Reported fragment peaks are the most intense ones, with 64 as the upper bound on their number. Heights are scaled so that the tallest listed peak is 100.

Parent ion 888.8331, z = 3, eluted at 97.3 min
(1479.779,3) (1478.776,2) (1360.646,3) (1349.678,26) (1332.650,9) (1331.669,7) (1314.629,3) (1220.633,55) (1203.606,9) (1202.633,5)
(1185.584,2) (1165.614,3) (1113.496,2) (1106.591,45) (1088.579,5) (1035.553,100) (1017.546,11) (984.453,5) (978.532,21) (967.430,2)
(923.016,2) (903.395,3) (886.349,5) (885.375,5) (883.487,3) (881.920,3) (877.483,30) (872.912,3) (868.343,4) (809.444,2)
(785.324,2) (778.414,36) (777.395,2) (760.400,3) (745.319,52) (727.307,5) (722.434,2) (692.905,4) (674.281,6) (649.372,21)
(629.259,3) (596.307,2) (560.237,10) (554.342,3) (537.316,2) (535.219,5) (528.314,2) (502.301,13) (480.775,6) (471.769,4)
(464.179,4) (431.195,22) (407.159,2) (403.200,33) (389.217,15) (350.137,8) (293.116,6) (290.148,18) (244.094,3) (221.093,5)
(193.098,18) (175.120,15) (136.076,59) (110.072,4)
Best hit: RGQVLPAHTLLNTVDVELIYEGVK
ID confidence: 35%
Lower-ranked matches: none of these, probability 65%
Measured neutral mass: 2663.477 Da
Assigned peaks:
(1479.779,3) [y13 M+1] (1478.776,2) [y13] (1360.646,3) [?] (1349.678,26) [?] (1332.650,9) [?] (1331.669,7) [?] (1314.629,3) [?] (1220.633,55) [?] (1203.606,9) [?] (1202.633,5) [?]
(1185.584,2) [?] (1165.614,3) [?] (1113.496,2) [?] (1106.591,45) [?] (1088.579,5) [?] (1035.553,100) [?] (1017.546,11) [?] (984.453,5) [?] (978.532,21) [?] (967.430,2) [?]
(923.016,2) [?] (903.395,3) [?] (886.349,5) [?] (885.375,5) [?] (883.487,3) [?] (881.920,3) [?] (877.483,30) [?] (872.912,3) [?] (868.343,4) [?] (809.444,2) [?]
(785.324,2) [?] (778.414,36) [?] (777.395,2) [?] (760.400,3) [?] (745.319,52) [?] (727.307,5) [?] (722.434,2) [b7] (692.905,4) [?] (674.281,6) [?] (649.372,21) [?]
(629.259,3) [?] (596.307,2) [?] (560.237,10) [?] (554.342,3) [b5] (537.316,2) [b10^2+] (535.219,5) [?] (528.314,2) [b10-H2O^2+] (502.301,13) [?] (480.775,6) [b9^2+] (471.769,4) [b9-H2O^2+]
(464.179,4) [?] (431.195,22) [?] (407.159,2) [?] (403.200,33) [?] (389.217,15) [?] (350.137,8) [?] (293.116,6) [?] (290.148,18) [?] (244.094,3) [?] (221.093,5) [?]
(193.098,18) [?] (175.120,15) [?] (136.076,59) [imm Y] (110.072,4) [imm H]

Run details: The sample was taken from Homo sapiens. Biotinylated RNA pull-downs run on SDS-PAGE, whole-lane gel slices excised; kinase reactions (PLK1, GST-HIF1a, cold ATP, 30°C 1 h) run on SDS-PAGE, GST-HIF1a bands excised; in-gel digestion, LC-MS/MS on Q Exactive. Sample conditions: material: RNA pull-down eluate; treatment: bait: biotinylated antisense HILPS RNA (control). Digestion enzyme: trypsin. Spectra from Q Exactive, fragmentation method HCD.